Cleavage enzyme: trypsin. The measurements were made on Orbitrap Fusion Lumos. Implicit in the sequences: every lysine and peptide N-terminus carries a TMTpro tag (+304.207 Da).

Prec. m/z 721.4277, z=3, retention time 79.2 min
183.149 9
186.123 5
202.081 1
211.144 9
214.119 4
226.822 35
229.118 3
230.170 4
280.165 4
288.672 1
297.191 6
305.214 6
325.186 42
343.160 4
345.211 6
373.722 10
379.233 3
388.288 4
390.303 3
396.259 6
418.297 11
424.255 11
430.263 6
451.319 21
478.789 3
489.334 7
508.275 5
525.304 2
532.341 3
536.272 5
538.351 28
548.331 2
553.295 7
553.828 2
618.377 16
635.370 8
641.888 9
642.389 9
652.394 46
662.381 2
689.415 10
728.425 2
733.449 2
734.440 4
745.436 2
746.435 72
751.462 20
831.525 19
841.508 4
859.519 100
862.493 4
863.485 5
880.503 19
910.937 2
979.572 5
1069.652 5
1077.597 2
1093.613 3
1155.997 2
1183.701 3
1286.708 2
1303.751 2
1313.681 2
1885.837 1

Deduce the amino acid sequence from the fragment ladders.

Since the precursor at m/z 721.4277 has charge 3+, its neutral mass is 2161.261 Da.

The y-ion series, read from the C-terminus, with a start of 19.018 (water plus a proton):
y1 451.319: +432.301 = K(+304.21)
y2 538.351: +87.032 = S
y3 652.394: +114.043 = N
y4 751.462: +99.068 = V
y5 880.503: +129.041 = E
y6 979.572: +99.069 = V
y7 1093.613: +114.041 = N
y9 1303.751: +210.138 = perhaps L/I + P (order unknown)
Spacing between the final y ion and MH+: 858.52 = residues left unassigned

With a proton (1.007) as the starting point, the b ladder from the N-terminus reads:
b1 418.297: +417.290 = L/I with the terminal +304.21
b2 489.334: +71.037 = A
b3 618.377: +129.043 = E
b4 689.415: +71.038 = A
b5 746.435: +57.020 = G
b6 859.519: +113.084 = L/I
b8 1069.652: +210.133 = perhaps L/I + P (order unknown)
b9 1183.701: +114.049 = N

Combined: LAEAGL[210.133]NVEVNSK. These steps give only the mass of each gap. Each L may be isoleucine.

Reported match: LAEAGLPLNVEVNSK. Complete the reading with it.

210.133 = PL (calculated 210.137)
Calculated mass 2161.260 Da; observed 2161.261 Da.

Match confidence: confident, 99%
Peak assignments: int. LP-28 (183.149); int. NV-28 (186.123); int. NS (202.081); int. LP (211.144); int. NV (214.119); int. VE (229.118); tag ion (305.214); int. PLN (325.186); int. NVE (343.160); a1 (390.303); b1 (418.297); int. PLNV (424.255); y1 (451.319); b2 (489.334); y2 (538.351); int. PLNVE (553.295); b3 (618.377); y3-17 (635.370); y3 (652.394); b4 (689.415); b5-18 (728.425); y4-18 (733.449); y4-17 (734.440); b5 (746.435); y4 (751.462); a6 (831.525); b6-18 (841.508); b6 (859.519); y5-18 (862.493); y5-17 (863.485); y5 (880.503); y6 (979.572); b8 (1069.652); y7 (1093.613); b9 (1183.701); y9 (1303.751)